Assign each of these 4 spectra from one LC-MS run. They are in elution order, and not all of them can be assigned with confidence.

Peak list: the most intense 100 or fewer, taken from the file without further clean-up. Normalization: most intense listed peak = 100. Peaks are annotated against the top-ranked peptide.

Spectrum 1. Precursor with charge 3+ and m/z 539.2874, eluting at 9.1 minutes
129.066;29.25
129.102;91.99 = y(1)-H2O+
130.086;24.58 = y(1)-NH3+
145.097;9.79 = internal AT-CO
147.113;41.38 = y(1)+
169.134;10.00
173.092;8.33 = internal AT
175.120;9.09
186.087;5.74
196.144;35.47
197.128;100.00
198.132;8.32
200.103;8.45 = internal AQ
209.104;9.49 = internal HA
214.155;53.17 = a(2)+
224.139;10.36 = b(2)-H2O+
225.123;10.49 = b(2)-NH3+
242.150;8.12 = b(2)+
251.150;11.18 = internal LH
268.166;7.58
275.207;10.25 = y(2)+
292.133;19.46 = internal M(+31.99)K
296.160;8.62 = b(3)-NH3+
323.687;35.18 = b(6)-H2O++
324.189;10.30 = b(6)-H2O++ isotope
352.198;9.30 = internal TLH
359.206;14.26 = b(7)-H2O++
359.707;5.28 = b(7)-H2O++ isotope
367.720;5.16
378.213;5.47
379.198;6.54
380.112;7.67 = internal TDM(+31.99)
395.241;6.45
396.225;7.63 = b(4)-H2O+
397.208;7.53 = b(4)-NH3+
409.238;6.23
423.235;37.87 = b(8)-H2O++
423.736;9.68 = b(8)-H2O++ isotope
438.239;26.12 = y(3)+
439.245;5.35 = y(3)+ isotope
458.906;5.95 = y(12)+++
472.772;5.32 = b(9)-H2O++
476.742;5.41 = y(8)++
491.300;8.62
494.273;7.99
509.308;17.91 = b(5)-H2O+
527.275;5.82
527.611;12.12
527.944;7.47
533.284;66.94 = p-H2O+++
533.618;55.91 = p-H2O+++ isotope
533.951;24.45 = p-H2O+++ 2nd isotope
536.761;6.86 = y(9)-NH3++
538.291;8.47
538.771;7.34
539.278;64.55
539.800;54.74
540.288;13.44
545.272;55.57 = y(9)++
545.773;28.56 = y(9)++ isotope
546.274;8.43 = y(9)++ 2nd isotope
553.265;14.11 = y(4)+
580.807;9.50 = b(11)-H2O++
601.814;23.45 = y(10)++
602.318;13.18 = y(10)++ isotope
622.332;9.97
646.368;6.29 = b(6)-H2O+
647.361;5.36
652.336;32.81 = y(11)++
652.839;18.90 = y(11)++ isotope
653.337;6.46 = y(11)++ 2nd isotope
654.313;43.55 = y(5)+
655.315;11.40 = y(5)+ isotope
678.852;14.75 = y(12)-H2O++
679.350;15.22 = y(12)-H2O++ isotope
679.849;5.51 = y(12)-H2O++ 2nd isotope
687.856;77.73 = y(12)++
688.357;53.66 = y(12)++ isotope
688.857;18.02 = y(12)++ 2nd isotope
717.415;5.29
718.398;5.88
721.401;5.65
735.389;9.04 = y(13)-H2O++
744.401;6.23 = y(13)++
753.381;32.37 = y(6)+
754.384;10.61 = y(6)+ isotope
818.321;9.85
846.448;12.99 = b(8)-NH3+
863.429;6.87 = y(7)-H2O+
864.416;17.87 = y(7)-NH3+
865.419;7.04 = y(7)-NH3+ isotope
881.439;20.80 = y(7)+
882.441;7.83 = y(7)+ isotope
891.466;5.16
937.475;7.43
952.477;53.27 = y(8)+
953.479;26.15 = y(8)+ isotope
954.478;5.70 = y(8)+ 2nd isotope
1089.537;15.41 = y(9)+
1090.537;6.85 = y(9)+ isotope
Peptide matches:
- QIATLHAQVTDM(+31.99)KK [fairly confident, 90%]
Mods: dioxidation on M12
Observed mass: 1614.840 Da

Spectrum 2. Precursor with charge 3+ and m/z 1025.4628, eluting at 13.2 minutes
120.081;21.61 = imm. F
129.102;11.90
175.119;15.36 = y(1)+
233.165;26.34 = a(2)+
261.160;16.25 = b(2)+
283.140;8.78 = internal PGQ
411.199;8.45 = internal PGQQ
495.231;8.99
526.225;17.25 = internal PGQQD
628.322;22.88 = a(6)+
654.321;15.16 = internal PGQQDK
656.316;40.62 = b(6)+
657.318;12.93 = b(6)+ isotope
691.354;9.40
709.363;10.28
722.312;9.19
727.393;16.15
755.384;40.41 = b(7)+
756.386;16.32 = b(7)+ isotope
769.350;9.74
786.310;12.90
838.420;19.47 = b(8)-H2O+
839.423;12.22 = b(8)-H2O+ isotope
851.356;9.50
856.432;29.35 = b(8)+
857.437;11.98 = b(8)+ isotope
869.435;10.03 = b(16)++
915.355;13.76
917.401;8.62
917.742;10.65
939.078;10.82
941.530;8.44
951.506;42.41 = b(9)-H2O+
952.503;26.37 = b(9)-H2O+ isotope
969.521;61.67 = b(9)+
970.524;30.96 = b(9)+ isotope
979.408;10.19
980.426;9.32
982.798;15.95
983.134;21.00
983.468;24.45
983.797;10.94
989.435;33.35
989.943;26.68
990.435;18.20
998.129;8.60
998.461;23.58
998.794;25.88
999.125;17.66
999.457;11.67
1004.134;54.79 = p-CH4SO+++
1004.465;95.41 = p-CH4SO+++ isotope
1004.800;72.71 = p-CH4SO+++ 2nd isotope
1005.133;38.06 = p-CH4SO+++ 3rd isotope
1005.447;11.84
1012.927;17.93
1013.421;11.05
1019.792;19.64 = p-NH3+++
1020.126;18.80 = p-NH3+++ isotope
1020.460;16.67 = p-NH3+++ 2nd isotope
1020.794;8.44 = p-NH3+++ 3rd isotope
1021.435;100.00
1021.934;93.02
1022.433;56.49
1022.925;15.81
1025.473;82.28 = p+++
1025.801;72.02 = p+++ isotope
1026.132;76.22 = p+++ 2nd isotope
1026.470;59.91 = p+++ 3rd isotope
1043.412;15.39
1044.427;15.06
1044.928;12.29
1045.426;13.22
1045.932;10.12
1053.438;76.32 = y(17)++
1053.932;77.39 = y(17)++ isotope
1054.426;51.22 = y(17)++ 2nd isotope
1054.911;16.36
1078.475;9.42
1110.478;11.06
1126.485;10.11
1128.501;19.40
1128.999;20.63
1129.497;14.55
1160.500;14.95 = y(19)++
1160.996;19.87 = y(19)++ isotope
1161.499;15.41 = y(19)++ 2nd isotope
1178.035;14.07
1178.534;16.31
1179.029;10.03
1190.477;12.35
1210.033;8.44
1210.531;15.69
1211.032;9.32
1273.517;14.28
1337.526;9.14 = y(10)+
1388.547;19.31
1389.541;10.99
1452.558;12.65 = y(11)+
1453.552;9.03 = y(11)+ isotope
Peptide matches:
- FLSNGHVTIPGQQDKDM(+31.99)FQETM(+15.99)EAFR [tentative, 40%]
Observed mass: 3073.367 Da

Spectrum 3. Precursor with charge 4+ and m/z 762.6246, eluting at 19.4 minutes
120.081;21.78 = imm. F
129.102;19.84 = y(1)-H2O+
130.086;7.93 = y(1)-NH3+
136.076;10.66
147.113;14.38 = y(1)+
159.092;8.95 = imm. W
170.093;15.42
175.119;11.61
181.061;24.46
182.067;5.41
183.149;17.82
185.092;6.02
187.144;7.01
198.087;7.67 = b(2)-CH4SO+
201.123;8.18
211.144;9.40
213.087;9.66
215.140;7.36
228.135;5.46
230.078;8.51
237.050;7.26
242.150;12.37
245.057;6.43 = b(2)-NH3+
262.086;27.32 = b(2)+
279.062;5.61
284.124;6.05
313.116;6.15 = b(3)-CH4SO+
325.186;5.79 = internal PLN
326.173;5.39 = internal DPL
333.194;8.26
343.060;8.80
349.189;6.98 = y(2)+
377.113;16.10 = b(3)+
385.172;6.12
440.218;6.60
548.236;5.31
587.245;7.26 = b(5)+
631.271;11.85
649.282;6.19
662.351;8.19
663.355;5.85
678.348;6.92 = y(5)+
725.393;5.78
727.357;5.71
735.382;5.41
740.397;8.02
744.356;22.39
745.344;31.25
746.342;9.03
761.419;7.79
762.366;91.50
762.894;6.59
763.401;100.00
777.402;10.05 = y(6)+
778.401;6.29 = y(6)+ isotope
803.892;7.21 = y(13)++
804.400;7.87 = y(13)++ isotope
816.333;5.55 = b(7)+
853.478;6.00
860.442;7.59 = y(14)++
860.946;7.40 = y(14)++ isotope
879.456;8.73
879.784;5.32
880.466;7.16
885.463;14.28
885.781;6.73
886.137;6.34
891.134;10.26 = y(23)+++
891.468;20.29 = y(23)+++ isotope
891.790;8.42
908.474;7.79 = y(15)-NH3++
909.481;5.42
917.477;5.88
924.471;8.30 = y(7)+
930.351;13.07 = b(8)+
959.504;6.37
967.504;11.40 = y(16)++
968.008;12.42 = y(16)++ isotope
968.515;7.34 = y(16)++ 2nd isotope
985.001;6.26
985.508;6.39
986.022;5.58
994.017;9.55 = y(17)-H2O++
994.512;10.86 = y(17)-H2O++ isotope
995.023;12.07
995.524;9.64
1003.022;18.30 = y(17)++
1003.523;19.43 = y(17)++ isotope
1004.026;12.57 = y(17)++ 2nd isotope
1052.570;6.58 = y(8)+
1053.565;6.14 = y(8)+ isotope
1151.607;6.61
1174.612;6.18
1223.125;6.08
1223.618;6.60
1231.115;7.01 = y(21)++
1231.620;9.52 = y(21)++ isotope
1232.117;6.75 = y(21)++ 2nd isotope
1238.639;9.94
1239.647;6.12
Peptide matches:
- NM(+15.99)DPLNDNIATLLHQSSDKFVSELW(+15.99)K [tentative, 50%]
- NM(+15.99)DPLNDNIATLLH(+15.99)QSSDKFVSELWK [doubtful, 20%]
Positional isomers that this scan does not fully resolve.
Observed mass: 3046.469 Da

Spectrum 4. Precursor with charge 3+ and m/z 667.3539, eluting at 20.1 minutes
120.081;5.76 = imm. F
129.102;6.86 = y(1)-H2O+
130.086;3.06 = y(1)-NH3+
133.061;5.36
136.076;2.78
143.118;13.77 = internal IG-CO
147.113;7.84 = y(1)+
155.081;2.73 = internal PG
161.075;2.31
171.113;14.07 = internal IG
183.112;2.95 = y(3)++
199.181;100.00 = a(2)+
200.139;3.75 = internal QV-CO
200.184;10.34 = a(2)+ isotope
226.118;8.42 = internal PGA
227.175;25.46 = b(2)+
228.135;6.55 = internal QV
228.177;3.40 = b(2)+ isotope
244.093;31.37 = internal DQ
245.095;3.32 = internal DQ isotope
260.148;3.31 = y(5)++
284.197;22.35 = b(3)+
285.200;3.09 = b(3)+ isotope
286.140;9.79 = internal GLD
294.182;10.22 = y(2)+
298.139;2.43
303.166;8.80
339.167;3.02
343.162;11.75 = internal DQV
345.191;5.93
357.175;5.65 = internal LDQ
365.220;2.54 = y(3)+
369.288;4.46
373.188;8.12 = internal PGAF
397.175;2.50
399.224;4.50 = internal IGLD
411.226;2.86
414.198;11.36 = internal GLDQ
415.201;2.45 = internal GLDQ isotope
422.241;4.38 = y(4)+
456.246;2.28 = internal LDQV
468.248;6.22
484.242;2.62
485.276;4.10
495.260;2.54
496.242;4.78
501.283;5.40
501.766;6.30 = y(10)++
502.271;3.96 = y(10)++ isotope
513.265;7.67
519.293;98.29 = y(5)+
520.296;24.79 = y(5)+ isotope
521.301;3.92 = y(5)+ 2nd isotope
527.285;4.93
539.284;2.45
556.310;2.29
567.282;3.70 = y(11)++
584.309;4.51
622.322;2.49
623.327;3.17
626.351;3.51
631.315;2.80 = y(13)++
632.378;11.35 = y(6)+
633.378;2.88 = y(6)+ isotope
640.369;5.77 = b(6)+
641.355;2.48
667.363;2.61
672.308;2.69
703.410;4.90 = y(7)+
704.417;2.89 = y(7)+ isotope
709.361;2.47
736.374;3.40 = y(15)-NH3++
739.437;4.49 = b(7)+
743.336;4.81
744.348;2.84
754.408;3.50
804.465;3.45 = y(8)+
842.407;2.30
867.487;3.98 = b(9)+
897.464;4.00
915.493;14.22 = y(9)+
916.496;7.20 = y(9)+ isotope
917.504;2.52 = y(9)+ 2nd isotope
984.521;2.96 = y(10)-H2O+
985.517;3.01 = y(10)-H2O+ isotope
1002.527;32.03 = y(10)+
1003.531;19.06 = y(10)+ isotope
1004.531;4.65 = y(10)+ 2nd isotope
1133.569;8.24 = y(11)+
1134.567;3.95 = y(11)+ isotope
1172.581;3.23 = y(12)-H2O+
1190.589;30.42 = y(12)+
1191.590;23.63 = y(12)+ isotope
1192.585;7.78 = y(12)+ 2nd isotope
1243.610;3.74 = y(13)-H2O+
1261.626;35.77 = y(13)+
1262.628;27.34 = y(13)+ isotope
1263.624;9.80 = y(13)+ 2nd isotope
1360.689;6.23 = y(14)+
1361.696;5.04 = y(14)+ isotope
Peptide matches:
- IIGLDQVAGMSE(-18.01)TALPGAFK [tentative, 55%]
- IIGLDQVAGMS(-18.01)ETALPGAFK [doubtful, 20%]
- IIGLDQVAGMSET(-18.01)ALPGAFK [doubtful, 10%]
Positional isomers that this scan does not fully resolve.
Observed mass: 1999.040 Da

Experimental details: Single run from the rat cardiomyoblast cell line H9c2, labelled GA. Experimental condition: strain: H9c2. Proteolysis: trypsin. Note that fragmentation was by HCD.